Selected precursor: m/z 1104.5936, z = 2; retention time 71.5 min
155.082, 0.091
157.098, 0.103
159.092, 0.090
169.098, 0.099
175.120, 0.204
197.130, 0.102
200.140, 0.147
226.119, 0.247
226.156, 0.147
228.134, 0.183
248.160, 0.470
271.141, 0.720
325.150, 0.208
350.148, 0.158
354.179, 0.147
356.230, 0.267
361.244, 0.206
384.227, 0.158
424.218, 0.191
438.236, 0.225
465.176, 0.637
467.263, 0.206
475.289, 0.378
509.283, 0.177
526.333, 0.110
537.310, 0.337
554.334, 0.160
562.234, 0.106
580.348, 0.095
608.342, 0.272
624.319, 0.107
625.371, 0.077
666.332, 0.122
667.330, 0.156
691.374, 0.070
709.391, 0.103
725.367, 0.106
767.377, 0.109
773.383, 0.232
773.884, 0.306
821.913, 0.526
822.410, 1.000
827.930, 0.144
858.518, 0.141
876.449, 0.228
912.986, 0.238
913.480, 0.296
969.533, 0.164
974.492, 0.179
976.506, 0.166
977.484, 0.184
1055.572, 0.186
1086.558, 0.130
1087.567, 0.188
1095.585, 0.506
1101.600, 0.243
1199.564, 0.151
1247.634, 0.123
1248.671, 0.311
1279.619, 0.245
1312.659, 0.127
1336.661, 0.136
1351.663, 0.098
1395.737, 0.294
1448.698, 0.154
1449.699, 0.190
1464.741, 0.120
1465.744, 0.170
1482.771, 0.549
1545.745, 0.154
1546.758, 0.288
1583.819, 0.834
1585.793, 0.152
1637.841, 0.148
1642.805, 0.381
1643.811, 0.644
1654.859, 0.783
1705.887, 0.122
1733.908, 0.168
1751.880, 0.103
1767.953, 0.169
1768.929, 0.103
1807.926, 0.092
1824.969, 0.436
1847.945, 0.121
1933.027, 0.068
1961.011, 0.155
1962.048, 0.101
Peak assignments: 248.16 (y2), 361.24 (y3), 475.29 (y4), 858.52 (y7), 1101.60 (y9), 1248.67 (y10), 1395.74 (y11), 1482.77 (y12), 1583.82 (y13), 1654.86 (y14), 827.93 (y14^2), 1767.95 (y15), 1824.97 (y16), 912.99 (y16^2), 969.53 (y17^2), 157.10 (b2), 271.14 (b3), 384.23 (b4), 554.33 (b6), 625.37 (b7), 1733.91 (b16), 1847.95 (b17), 1961.01 (b18), 1464.74 (y12-H2O), 1465.74 (y12-NH3), 1637.84 (y14-NH3), 1807.93 (y16-NH3), 424.22 (b5-NH3), 537.31 (b6-NH3), 608.34 (b7-NH3), 709.39 (b8-NH3), 356.23 (a4), 526.33 (a6), 1933.03 (a18), 1095.59 (parent-H2O^2), 200.14 (NL-CO internal), 228.13 (NL internal)
ID: VGNLGLATSFFNERNINITK
ID confidence: tentative
Other candidates: VGNLGLATSFFNERNLNITK (tentative)
Precursor neutral mass: 2207.173 Da
Likely also present: YWDVPPPGFEHITPMQYK (2+), giving 350.15 (b2), 438.24 (y3), 465.18 (b3), 666.33 (y5), 767.38 (y6)

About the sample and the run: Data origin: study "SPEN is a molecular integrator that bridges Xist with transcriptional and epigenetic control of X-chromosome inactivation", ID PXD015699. Biological source: Mus musculus. Conditions of this sample: material: nuclear extract; extract: GFP-trap immunoprecipitate. The protein sample was treated with trypsin for digestion. Fragmentation was carried out by HCD, with Q Exactive HF-X as the instrument.